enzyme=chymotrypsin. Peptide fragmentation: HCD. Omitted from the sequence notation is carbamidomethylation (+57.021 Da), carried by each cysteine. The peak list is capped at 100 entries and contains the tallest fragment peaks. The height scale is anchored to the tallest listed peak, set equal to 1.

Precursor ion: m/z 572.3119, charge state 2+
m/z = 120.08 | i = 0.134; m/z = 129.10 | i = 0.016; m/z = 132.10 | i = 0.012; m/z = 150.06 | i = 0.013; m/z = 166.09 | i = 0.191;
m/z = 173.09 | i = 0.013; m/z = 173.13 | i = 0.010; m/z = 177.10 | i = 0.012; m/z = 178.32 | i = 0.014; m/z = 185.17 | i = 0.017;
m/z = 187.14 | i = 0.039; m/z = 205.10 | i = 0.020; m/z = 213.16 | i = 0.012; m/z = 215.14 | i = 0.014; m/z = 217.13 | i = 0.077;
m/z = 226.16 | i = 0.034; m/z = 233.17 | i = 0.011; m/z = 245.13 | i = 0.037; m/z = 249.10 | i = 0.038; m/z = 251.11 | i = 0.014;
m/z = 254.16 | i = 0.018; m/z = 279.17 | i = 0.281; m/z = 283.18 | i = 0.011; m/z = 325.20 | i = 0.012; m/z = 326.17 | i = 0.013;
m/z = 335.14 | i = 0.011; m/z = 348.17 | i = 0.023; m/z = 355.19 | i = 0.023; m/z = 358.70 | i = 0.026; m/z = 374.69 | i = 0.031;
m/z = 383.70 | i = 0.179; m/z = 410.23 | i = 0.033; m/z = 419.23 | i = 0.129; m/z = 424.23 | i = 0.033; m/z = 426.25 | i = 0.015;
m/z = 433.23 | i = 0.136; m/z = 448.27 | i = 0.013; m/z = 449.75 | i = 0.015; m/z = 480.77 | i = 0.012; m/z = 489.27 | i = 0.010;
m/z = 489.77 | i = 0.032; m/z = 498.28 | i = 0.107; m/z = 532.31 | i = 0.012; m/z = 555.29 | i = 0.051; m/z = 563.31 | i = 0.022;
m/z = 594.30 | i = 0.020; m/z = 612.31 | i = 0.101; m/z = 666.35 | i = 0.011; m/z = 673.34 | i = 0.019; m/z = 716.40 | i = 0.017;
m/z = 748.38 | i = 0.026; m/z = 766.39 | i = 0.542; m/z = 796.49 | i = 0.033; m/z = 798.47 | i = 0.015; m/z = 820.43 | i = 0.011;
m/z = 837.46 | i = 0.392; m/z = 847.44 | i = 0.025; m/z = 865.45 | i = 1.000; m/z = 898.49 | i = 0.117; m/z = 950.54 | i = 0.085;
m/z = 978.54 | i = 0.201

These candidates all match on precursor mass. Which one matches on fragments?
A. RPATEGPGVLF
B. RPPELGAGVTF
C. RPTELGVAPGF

RPATEGPGVLF, labeled A. b and y ion matches: 15 for A, 4 for B and 4 for C.

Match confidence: 99%
Peak annotations: immonium F at 120.08 | y1 at 166.09 | internal AT at 173.09 | internal VL-CO at 185.17 | internal VL at 213.16 | b2 at 254.16 | y2 at 279.17 | b3 at 325.20 | b7++ at 355.19 | b8-H2O++ at 374.69 | b8++ at 383.70 | b9-H2O++ at 424.23 | b4 at 426.25 | b9++ at 433.23 | b10-H2O++ at 480.77 | b10++ at 489.77 | y5 at 532.31 | b5 at 555.29 | precursor-H2O++ at 563.31 | b6-H2O at 594.30 | b6 at 612.31 | b8-H2O at 748.38 | b8 at 766.39 | a9 at 837.46 | b9-H2O at 847.44 | b9 at 865.45 | a10 at 950.54 | b10 at 978.54